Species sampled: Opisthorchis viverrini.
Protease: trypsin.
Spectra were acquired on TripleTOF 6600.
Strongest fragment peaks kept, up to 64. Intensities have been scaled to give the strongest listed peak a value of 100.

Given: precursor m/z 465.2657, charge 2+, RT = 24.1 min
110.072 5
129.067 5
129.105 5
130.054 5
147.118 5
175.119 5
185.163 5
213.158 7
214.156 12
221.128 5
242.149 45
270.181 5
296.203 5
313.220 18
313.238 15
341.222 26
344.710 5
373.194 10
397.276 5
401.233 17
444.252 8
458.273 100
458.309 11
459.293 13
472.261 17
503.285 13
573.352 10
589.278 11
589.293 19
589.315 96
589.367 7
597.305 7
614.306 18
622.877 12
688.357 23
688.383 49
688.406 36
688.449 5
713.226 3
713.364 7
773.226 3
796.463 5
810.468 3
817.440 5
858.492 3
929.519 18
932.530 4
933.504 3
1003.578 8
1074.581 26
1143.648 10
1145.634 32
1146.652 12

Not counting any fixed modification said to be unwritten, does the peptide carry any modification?
The answer is no.

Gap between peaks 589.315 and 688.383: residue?
Gap: 99.068 | Match: valine (V) | Residue mass: 99.068

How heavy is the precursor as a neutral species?
With 1.00728 as the proton mass, (m/z − 1.00728) × 2 = 928.517 Da.

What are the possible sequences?
AGLVMPVSR (0.99)

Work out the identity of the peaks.
- b2, 129.07
- y1, 175.12
- a3, 214.16
- y4-NH3^2, 221.13
- b3, 242.15
- int. GLV, 270.18
- b4, 341.22
- y7^2, 401.23
- y4, 458.27
- b5, 472.26
- y5, 589.32
- y6, 688.38
- y8, 858.49

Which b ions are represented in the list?
b2, b3, b4 and b5.

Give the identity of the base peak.
m/z 458.273 represents y4, namely the last 4 residues (PVSR), charge 1+.

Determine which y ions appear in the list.
y1, y4, y5, y6, y7 and y8.

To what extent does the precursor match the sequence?
A theoretical m/z of 465.2655 puts the error at +0.5 ppm.